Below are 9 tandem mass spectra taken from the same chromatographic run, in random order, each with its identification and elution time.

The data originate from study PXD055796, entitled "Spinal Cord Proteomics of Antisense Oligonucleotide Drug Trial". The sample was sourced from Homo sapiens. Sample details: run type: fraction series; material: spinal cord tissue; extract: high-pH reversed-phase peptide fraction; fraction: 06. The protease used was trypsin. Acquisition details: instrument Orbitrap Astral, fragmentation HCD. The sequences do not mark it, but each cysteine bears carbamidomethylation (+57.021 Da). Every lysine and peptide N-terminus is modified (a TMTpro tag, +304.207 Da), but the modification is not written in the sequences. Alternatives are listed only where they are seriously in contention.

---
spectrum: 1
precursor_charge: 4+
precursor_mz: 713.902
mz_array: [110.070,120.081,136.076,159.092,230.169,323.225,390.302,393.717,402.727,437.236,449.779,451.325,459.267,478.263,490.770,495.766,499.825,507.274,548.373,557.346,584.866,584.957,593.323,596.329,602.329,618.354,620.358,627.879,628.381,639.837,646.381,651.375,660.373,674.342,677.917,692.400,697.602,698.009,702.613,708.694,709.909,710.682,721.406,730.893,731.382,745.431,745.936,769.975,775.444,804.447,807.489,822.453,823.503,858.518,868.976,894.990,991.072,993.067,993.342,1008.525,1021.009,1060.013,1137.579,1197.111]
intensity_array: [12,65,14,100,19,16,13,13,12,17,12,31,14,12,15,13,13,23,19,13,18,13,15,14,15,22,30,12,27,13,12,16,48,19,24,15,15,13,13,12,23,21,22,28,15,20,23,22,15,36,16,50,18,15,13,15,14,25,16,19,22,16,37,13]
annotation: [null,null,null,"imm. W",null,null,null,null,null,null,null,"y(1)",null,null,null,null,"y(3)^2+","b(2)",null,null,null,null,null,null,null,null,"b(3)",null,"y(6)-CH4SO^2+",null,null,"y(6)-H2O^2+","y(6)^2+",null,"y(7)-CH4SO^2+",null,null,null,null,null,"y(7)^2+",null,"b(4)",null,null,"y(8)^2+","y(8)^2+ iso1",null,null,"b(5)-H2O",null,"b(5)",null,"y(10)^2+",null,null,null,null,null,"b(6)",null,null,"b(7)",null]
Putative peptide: DSITTWEILAVSM(+15.99)SDKK
Probability: 0.99
Alternative assignments: none found
Elution time: 11.9 minutes

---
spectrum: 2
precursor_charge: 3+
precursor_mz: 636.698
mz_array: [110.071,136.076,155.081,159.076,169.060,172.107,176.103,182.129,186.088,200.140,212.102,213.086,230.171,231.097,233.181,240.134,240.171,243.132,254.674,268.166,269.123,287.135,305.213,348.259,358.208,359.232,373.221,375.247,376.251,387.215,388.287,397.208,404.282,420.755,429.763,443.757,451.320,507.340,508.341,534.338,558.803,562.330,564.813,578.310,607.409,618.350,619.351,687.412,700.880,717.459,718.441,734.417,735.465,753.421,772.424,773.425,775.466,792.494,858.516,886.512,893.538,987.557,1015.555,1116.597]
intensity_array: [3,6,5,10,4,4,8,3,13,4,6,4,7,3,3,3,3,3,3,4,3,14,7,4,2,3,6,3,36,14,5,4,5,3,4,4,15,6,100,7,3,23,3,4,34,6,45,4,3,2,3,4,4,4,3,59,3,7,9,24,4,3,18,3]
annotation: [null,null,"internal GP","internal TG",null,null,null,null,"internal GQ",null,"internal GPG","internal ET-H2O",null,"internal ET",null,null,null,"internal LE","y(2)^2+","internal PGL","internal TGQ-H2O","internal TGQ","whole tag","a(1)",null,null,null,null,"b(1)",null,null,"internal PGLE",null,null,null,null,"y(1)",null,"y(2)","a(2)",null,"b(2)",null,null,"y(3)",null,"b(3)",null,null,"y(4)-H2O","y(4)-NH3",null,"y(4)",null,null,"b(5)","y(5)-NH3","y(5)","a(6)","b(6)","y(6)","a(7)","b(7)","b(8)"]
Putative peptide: AWGPGLETGQVGK
Probability: 0.99
Alternative assignments: none found
Elution time: 7.4 minutes

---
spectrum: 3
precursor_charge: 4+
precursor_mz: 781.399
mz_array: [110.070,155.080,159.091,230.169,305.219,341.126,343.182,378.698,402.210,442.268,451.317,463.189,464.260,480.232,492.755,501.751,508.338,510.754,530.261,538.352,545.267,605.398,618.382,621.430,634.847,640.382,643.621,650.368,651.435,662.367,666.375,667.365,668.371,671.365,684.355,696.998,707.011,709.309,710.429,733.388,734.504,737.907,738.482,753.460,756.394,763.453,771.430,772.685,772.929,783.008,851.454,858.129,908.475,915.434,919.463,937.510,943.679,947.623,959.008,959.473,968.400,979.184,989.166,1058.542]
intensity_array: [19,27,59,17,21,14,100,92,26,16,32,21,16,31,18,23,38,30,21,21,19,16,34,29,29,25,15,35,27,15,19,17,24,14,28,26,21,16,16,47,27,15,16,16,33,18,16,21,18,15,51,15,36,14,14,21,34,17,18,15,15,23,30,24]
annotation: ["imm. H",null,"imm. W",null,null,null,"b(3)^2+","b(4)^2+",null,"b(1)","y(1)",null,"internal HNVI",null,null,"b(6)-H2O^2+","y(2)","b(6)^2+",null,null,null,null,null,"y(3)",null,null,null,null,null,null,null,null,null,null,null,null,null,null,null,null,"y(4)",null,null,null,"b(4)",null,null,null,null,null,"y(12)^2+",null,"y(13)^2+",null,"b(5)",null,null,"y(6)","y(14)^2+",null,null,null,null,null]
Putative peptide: HNEAYTWTNPTCCVHNVIIGK
Probability: 0.99
Alternative assignments: none found
Elution time: 7.4 minutes

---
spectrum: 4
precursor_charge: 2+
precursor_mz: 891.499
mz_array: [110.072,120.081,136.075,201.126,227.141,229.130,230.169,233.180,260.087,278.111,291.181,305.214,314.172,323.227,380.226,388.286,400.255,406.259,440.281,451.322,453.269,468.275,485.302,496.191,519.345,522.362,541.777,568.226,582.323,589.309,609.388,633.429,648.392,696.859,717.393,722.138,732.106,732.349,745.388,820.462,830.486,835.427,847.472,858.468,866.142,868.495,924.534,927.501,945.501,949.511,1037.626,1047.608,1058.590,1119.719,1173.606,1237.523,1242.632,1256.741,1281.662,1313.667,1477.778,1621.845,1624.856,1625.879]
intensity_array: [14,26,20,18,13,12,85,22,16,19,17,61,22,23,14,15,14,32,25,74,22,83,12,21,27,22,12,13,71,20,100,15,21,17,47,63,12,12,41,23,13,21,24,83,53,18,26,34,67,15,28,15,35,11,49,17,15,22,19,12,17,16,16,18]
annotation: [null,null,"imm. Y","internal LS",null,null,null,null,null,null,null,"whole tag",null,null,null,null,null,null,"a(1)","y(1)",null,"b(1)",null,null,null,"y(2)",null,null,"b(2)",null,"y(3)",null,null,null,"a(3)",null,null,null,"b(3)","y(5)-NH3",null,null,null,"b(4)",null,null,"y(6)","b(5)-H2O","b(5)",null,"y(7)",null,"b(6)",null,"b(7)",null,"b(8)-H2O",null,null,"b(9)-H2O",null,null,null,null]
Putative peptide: YNYLSLDSAK
Probability: 0.99
Alternative assignments: none found
Elution time: 8.0 minutes

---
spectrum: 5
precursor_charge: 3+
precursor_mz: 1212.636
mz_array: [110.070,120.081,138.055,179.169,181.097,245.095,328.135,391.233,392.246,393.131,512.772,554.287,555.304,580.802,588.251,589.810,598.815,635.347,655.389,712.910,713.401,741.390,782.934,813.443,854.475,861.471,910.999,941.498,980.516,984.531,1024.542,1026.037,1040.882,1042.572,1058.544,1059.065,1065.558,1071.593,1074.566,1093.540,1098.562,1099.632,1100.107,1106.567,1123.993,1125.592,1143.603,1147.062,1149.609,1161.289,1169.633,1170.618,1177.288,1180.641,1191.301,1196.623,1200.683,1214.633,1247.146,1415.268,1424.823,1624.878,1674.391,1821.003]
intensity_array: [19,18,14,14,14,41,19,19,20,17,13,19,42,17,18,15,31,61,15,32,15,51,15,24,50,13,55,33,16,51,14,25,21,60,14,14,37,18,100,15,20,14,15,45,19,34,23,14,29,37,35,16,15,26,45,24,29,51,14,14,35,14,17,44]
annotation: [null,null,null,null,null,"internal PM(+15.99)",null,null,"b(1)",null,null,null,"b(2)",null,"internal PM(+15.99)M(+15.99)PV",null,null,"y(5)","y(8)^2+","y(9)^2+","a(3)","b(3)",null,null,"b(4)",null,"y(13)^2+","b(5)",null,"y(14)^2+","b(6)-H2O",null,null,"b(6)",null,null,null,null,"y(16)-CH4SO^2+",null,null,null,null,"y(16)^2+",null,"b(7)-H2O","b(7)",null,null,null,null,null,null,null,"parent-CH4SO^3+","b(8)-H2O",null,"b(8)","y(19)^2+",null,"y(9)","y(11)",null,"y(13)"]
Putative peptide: SYWLSTTAPLPM(+15.99)M(+15.99)PVAEDEIKPYISR
Probability: 0.98
Alternative assignments: none found
Elution time: 12.8 minutes

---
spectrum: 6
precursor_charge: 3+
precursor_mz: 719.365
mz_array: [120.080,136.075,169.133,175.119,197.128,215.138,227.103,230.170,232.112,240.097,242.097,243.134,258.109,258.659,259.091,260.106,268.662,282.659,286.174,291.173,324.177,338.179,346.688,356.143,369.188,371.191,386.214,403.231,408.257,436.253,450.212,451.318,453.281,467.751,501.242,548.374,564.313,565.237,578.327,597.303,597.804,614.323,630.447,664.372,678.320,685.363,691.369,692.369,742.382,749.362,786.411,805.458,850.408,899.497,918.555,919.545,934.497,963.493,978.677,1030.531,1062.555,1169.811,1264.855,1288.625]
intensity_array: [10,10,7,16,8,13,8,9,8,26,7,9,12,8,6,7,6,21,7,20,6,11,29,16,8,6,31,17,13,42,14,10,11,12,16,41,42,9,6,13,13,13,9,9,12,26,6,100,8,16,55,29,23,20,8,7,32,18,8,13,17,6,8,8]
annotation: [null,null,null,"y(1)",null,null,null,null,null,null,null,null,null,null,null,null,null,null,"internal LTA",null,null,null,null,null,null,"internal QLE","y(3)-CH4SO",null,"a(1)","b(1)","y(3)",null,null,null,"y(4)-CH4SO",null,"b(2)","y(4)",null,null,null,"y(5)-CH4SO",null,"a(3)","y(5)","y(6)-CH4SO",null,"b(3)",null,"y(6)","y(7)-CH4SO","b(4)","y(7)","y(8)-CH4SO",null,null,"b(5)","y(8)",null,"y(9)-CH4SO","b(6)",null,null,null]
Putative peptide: MQQLEQMLTALDQM(+15.99)R
Probability: 0.99
Alternative assignments: none found
Elution time: 14.8 minutes

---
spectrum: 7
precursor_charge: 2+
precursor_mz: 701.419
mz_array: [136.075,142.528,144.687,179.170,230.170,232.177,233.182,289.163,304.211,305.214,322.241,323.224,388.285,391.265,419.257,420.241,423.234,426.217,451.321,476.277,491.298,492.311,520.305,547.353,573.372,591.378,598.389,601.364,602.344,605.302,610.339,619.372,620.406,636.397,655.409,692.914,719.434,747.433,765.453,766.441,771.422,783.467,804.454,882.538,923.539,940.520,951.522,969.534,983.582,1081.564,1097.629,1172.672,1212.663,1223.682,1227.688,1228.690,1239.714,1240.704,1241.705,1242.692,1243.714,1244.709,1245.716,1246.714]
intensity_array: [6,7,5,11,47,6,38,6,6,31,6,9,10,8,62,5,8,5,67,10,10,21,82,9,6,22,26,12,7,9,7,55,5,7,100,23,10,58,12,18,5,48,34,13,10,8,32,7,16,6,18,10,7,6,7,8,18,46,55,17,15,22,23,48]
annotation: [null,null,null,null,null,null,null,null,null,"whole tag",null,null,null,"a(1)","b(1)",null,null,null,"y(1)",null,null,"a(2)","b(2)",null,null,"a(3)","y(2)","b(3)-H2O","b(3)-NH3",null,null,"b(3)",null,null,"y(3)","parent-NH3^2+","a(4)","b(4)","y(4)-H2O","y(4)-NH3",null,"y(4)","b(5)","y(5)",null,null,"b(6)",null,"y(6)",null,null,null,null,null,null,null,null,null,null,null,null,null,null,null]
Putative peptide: NTVQGFK
Probability: 0.99
Alternative assignments: none found
Elution time: 3.4 minutes

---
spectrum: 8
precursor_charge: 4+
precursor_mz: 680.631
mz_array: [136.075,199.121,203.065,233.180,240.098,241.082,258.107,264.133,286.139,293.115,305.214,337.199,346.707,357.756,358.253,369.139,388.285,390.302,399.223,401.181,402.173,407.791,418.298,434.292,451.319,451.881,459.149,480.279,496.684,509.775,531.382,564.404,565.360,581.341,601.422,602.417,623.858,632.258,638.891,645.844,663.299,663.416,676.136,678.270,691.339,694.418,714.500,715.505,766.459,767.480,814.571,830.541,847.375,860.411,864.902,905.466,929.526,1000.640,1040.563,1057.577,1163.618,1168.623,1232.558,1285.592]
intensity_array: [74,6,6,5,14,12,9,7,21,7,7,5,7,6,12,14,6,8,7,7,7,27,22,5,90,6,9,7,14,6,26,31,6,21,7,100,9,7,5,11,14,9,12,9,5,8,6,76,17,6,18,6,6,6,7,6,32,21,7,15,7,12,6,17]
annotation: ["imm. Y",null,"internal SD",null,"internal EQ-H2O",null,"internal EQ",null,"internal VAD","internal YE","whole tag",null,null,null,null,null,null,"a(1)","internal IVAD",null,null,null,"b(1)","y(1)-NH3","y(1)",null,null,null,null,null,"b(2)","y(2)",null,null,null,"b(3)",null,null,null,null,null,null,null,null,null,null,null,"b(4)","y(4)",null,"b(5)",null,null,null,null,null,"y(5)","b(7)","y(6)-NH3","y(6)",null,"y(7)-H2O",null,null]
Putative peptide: LLAIVADLYEQEQYSDLK
Probability: 0.99
Alternative assignments: none found
Elution time: 16.9 minutes

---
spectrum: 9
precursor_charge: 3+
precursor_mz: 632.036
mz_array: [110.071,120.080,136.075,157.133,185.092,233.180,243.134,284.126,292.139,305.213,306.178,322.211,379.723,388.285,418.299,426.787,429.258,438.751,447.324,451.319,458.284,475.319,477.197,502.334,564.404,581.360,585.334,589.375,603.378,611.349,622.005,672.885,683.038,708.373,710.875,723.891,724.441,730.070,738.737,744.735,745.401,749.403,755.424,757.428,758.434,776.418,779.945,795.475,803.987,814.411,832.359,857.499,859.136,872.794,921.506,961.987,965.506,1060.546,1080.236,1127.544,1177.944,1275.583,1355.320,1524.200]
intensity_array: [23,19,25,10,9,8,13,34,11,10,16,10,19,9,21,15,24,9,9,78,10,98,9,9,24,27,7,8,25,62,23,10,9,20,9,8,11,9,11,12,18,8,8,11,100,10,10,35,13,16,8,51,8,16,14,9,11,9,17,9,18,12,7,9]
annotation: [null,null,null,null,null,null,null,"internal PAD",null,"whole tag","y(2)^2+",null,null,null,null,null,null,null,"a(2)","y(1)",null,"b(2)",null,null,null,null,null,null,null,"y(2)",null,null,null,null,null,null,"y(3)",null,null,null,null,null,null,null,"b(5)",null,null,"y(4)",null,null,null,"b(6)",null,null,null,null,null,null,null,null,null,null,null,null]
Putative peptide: AVPADVLEALCK
Probability: 0.99
Alternative assignments: none found
Elution time: 13.0 minutes